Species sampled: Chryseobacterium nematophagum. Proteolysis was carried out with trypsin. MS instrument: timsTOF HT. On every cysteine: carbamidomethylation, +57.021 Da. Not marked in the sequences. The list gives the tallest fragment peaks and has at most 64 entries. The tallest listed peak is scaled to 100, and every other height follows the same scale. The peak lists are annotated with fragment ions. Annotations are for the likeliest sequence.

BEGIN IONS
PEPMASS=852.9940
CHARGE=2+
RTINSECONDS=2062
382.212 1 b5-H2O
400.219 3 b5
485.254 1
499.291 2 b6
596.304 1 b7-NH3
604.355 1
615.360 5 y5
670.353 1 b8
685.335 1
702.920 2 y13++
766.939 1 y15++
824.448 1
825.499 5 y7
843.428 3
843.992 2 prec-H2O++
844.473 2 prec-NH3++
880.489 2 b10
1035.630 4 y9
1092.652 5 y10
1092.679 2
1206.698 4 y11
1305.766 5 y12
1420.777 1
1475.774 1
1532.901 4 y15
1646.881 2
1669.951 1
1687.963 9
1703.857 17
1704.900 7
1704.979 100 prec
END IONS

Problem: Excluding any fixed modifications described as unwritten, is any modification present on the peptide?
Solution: None to report.

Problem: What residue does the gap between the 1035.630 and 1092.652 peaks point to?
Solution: Observed 57.022, residue mass 57.021, matched to glycine (G).

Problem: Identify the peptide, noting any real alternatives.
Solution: {"ATGAVVNGPIPLPTNKR": "almost certain"}